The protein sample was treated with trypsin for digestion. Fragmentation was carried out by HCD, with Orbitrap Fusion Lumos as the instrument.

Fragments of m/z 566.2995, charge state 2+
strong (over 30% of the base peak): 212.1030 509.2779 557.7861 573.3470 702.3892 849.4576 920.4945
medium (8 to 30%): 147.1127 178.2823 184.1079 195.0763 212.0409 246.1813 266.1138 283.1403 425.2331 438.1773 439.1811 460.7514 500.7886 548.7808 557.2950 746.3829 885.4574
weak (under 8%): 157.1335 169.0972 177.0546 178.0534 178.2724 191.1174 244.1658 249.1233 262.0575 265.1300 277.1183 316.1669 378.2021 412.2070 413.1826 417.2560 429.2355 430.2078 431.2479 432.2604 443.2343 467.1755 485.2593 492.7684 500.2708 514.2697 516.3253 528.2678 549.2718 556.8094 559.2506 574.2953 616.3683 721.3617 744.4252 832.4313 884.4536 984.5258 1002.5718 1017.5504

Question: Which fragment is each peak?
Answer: y1+ 147.1127; y3+ 417.2560; y4+ 516.3253; y5+ 573.3470; y6+ 702.3892; y7+ 849.4576; y7++ 425.2331; y8+ 920.4945; y8++ 460.7514; y9+ 1017.5504; y9++ 509.2779; b2+ 212.1030; b3+ 283.1403; b4+ 430.2078; b5+ 559.2506; y7-NH3+ 832.4313; y9-H2O++ 500.2708; b2-NH3+ 195.0763; b3-H2O+ 265.1300; b3-NH3+ 266.1138; b4-NH3+ 413.1826; a2+ 184.1079; precursor-H2O++ 557.2950; precursor-NH3++ 557.7861; int(PA) 169.0972; int(FE-CO) 249.1233; int(FE) 277.1183; int(PAF) 316.1669

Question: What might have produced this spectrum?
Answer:
#1 NPAFEGVNRK (prob. 0.99)

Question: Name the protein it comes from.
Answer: Rho GTPase-activating protein 29 (ARHGAP29, Q52LW3, Homo sapiens), residues 1050 to 1059.

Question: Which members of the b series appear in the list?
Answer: b2, b3, b4 and b5.

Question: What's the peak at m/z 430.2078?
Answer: What appears at m/z 430.2078 is b4+, namely the first 4 residues (NPAF), charge 1+.